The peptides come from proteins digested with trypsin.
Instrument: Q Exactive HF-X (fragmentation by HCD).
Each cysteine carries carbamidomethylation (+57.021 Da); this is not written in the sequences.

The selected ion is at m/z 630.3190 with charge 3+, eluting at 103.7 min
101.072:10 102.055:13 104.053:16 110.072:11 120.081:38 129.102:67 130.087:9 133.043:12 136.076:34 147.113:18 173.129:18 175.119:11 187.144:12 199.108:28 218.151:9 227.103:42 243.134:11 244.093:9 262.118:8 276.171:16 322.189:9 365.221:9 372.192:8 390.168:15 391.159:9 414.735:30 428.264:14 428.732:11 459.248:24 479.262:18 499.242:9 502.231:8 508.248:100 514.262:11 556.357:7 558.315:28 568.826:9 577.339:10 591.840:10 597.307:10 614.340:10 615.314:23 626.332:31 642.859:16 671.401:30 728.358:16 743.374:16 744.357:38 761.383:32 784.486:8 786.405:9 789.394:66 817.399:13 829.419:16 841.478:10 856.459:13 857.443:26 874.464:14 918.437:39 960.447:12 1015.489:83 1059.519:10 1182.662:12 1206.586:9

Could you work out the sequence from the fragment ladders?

With a charge of 3+, the precursor at m/z 630.3190 amounts to 1887.935 Da as a neutral molecule.

y ions, from the C-terminus, starting at water plus a proton (19.018):
y1 147.113: +128.095 = K
y2 218.151: +71.038 = A
y3 365.221: +147.070 = F
y4 479.262: +114.041 = N
y5 626.332: +147.070 = F
y6 789.394: +163.062 = Y
y7 918.437: +129.043 = E
y8 1015.489: +97.052 = P
Interval from the last y ion to the full peptide (MH+): 873.45 = a gap, left open

Here is the b series, read from the N-terminus and starting from a proton (1.007):
b2 244.093: +243.086 = possibly D + Q, or E + N, or G + W (order not shown)
b3 391.159: +147.066 = F
b 761.383: +370.224 = a gap, left open
b 874.464: +113.081 = L/I

These singly charged ions give only part of the sequence: <243.086>F<370.224>LPEYFNFAK. I and L are not distinguished.

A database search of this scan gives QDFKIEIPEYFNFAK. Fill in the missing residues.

243.086: QD, 243.086 by calculation
370.224: KIE, 370.222 by calculation
Peptide mass: 1887.941 Da (calculated).

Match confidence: high
Explained peaks: y1 147.113, y2 218.151, y3 365.221, y4 479.262, y5 626.332, y6 789.394, y7 918.437, y8 1015.489, y8++ 508.248, b2 244.093, b3 391.159, b6 761.383, b7 874.464, y1-H2O 129.102, y1-NH3 130.087, y8-H2O++ 499.242, b4-NH3 502.231, b5-NH3 615.314, b6-H2O 743.374, b6-NH3 744.357, b6-H2O++ 372.192, b7-H2O 856.459, b7-NH3 857.443, b7-H2O++ 428.732, a1 101.072, internal-PE-CO 199.108, internal-PE 227.103, internal-IE 243.134, internal-FN 262.118, internal-FK 276.171, internal-PEY 390.168, Imm-E 102.055, Imm-F 120.081, Imm-Y 136.076